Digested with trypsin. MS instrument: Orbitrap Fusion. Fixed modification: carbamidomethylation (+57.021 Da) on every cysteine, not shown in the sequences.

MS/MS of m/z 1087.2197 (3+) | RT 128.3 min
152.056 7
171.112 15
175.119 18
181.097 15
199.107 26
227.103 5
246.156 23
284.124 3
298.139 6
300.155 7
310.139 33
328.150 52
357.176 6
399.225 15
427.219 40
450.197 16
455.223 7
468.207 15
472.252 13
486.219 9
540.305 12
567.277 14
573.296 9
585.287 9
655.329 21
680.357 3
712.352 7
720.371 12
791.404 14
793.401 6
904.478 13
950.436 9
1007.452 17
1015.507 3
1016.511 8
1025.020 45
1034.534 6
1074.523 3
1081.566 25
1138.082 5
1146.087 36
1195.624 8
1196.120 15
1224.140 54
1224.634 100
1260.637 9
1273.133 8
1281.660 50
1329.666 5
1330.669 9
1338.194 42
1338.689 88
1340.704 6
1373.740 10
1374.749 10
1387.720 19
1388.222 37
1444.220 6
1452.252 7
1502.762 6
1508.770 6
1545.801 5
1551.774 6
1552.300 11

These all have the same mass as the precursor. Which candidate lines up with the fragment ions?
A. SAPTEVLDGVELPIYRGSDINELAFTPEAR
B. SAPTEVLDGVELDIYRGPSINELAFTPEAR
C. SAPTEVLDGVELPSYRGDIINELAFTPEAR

Best fit: C
Count the b and y ions that match: 21 for A, 21 for B and 23 for C.

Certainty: 99%
Peak identities:
mz,ion
171.112,internal PT-CO
175.119,y(1)
181.097,internal PT-H2O
199.107,internal PT
227.103,internal PE
246.156,y(2)
298.139,internal PEA
310.139,internal PTE-H2O
328.150,internal PTE
357.176,b(4)
399.225,internal GVEL
427.219,internal PTEV
455.223,y(4)-NH3
468.207,b(5)-H2O
472.252,y(4)
486.219,b(5)
540.305,internal PTEVL
567.277,b(6)-H2O
573.296,y(5)
585.287,b(6)
655.329,internal PTEVLD
680.357,b(7)-H2O
720.371,y(6)
791.404,y(7)
904.478,y(8)
1015.507,y(9)-H2O
1016.511,y(9)-NH3
1025.020,y(18)²⁺
1034.534,y(28)³⁺
1081.566,y(19)²⁺
1146.087,y(20)²⁺
1195.624,y(21)²⁺
1196.120,y(21)²⁺+i
1224.140,y(22)²⁺
1224.634,y(22)²⁺+i
1260.637,y(11)
1273.133,y(23)-NH3²⁺
1281.660,y(23)²⁺
1329.666,y(24)-NH3²⁺
1338.194,y(24)²⁺
1338.689,y(24)²⁺+i
1373.740,y(12)
1374.749,y(12)+i
1387.720,y(25)²⁺
1388.222,y(25)²⁺+i
1452.252,y(26)²⁺
1502.762,y(27)²⁺
1545.801,y(14)